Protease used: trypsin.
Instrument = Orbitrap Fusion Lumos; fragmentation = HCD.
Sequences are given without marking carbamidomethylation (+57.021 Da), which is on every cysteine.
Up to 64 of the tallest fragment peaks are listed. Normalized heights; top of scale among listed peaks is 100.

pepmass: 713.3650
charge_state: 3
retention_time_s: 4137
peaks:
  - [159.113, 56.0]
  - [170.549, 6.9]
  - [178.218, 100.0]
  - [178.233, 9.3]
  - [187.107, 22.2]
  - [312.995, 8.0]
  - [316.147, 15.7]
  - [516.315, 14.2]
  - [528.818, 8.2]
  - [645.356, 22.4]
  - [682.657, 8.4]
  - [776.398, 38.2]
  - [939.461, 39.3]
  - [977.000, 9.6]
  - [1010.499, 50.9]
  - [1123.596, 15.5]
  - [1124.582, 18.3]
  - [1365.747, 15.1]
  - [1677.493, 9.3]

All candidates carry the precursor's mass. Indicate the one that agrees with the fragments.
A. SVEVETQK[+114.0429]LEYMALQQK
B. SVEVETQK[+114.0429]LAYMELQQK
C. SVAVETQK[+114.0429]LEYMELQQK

B. A count of matched b and y ions gives 5 for A, 8 for B and 5 for C.

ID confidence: confident, 99%
Ions assigned: a2 159.113, b2 187.107, b3 316.147, y4 516.315, y5 645.356, y6 776.398, y7 939.461, y8 1010.499, y9 1123.596